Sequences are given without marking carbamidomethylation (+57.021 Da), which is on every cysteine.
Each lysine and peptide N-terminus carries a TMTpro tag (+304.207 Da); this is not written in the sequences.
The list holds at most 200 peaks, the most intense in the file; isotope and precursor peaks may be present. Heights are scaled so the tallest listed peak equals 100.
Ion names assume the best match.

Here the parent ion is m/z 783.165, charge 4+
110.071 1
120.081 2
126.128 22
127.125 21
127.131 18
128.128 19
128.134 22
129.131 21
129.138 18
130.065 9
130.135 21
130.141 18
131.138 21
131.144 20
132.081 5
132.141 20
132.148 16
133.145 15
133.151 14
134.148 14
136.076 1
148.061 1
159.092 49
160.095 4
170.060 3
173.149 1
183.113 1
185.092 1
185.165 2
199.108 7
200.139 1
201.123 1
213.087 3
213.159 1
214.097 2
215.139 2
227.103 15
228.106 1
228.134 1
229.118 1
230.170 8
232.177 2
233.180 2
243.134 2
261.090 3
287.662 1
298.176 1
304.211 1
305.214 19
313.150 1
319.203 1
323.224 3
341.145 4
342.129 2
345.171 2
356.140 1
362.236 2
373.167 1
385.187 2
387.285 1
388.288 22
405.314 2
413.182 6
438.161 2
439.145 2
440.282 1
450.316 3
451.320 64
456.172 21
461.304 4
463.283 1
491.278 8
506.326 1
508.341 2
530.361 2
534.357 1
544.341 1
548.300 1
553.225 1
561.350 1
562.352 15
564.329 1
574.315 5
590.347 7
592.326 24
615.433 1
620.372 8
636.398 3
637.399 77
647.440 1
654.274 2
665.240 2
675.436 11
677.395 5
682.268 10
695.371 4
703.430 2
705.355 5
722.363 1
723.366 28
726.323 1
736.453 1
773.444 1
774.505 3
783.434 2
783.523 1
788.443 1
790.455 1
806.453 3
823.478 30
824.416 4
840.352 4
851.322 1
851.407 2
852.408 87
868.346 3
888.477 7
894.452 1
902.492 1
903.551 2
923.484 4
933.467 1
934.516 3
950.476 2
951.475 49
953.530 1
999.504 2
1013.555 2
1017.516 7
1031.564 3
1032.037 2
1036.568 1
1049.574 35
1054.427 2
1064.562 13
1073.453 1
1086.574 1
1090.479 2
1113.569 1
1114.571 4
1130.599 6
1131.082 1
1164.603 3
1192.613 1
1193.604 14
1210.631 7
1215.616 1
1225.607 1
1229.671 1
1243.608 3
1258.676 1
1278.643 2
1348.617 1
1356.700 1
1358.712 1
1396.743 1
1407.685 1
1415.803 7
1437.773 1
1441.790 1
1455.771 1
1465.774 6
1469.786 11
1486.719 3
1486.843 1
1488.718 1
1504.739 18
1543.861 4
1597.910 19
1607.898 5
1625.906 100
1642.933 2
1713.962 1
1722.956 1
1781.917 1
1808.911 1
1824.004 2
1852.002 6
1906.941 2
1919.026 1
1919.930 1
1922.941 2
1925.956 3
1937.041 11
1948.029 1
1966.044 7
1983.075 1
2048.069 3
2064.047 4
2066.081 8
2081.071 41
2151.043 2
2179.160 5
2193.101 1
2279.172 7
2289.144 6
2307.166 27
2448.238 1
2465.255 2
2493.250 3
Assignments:
126.128 → tag reporter
127.125 → tag reporter
127.131 → tag reporter
128.128 → tag reporter
128.134 → tag reporter
129.131 → tag reporter
129.138 → tag reporter
130.135 → tag reporter
130.141 → tag reporter
131.138 → tag reporter
131.144 → tag reporter
132.141 → tag reporter
132.148 → tag reporter
133.145 → tag reporter
133.151 → tag reporter
134.148 → tag reporter
159.092 → W immonium
160.095 → W immonium iso1
185.092 → internal DP-CO
185.165 → internal VI-CO
199.108 → internal PE-CO
201.123 → internal EV-CO
213.087 → internal DP
213.159 → internal VI
215.139 → internal IE-CO
227.103 → internal PE
228.106 → internal PE iso1
229.118 → internal EV
243.134 → internal IE
261.090 → internal ME
305.214 → whole tag
319.203 → y2++
341.145 → internal PEN
342.129 → internal DPE
345.171 → internal WW-CO
362.236 → b1
373.167 → internal WW
413.182 → internal PEW
451.320 → y1
456.172 → internal PEND
463.283 → a2
491.278 → b2
530.361 → internal KP
534.357 → internal EK-CO
544.341 → internal EK-H2O
553.225 → internal PENDP
562.352 → internal EK
564.329 → a3
574.315 → b3-H2O
592.326 → b3
620.372 → y2-NH3
637.399 → y2
675.436 → internal IEK
682.268 → internal PENDPE
695.371 → a4
705.355 → b4-H2O
723.366 → b4
773.444 → internal KPEN
774.505 → internal VIEK
788.443 → internal EKPE
806.453 → y3-NH3
823.478 → y3
824.416 → a5
852.408 → b5
923.484 → a6
933.467 → b6-H2O
934.516 → y4-H2O
951.475 → b6
1031.564 → y5-H2O
1032.037 → b13-H2O++
1036.568 → a7
1049.574 → y5
1064.562 → b7
1164.603 → y6
1193.604 → b8
1278.643 → y7
1407.685 → y8
1486.719 → y9-H2O
1504.739 → y9
1597.910 → a9
1607.898 → b9-H2O
1625.906 → b9
1722.956 → b10
1824.004 → a11
1852.002 → b11
1919.026 → y10-H2O
1937.041 → y10
1948.029 → b12-H2O
1966.044 → b12
2048.069 → y11-H2O
2064.047 → b13-NH3
2066.081 → y11
2081.071 → b13
2179.160 → y12
2279.172 → a15
2289.144 → b15-H2O
2307.166 → b15
2465.255 → a16
2493.250 → b16
Candidate peptides:
1. GETMEVIEKPENDPEWWK (firm)
Calculated mass: 3128.6310 Da
Intensity explained: 84%
Backbone bonds with an ion: 16 of 17
Source protein: Cytoplasmic protein (Nck2, A6INR5)
Location: 219-236
Protein's organism: Rattus norvegicus
Neutral mass: 3128.631 Da

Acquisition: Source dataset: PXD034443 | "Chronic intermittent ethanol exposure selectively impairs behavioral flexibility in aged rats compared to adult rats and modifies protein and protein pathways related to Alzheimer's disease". Organism(s): Rattus norvegicus. Sample details: material: hippocampus; time: young adult (8 weeks old at start); tmt mix: ethanol gavage and water gavage rats; fraction: 19. Protease used: trypsin. The experiment used Q Exactive HF as its mass spectrometer.